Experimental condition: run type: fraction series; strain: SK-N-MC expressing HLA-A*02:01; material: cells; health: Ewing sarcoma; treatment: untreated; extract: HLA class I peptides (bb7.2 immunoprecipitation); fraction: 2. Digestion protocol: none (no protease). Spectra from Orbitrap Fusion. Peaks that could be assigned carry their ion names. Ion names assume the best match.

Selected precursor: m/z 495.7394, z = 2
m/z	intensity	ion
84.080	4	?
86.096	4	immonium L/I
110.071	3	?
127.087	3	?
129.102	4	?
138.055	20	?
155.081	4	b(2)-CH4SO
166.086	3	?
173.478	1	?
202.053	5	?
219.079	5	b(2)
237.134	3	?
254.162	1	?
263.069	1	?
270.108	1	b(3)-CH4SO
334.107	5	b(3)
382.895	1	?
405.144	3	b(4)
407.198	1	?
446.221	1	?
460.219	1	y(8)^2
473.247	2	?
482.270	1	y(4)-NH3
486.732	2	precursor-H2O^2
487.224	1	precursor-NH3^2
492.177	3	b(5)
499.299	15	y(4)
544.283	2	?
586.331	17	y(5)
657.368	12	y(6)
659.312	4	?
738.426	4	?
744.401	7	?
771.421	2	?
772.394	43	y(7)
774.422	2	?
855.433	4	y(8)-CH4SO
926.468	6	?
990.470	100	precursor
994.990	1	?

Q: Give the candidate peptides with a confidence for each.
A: AM[+15.9949]DASPRNI [very strong]

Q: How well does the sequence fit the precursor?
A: The calculated m/z comes out at 495.7373, for an error of +4.3 ppm.